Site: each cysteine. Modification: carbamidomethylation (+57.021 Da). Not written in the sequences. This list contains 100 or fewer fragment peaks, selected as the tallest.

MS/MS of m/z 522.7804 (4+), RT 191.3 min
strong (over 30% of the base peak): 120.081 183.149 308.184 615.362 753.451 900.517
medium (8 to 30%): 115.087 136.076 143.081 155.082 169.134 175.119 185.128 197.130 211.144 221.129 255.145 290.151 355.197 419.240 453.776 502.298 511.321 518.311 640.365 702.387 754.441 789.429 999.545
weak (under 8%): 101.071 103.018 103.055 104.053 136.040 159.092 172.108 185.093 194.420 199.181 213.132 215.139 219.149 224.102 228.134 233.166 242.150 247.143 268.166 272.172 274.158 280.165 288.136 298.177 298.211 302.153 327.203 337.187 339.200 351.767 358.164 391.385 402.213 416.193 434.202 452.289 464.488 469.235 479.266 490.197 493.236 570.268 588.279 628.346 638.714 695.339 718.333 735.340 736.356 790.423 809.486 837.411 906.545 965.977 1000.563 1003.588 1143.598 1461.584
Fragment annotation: 120.08: imm. F; 155.08: internal PG; 169.13: internal PV-CO; 175.12: y_1; 183.15: internal PL-CO; 185.09: internal SP; 197.13: internal PV; 211.14: internal PL; 219.15: internal VF-CO; 221.13: a_2; 247.14: internal VF; 255.15: y_2-NH3; 268.17: internal PLG; 272.17: y_2; 280.17: internal SPL-H2O; 288.14: b_3-H2O; 298.18: internal SPL; 308.18: y_5++; 355.20: internal PLGS; 402.21: y_3-NH3; 416.19: b_5-H2O; 419.24: y_3; 434.20: b_5; 518.31: y_4; 570.27: b_7-H2O; 588.28: b_7; 615.36: y_5; 702.39: y_6; 735.34: b_8; 789.43: y_7; 999.55: y_9; 1143.60: y_11
Peptide call: TFGGAPGFPLGSPLSSPVFPR
Match probability: 0.99
Next best: n/a
Modifications: none
Elemental formula: C99H146N24O26
Monoisotopic mass: 2087.0840 Da
Explained intensity: 55%
Bonds covered: 12 of 20
Species: Homo sapiens

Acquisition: Sample species: Homo sapiens. Digestion was done with trypsin. MS/MS fragmentation: HCD.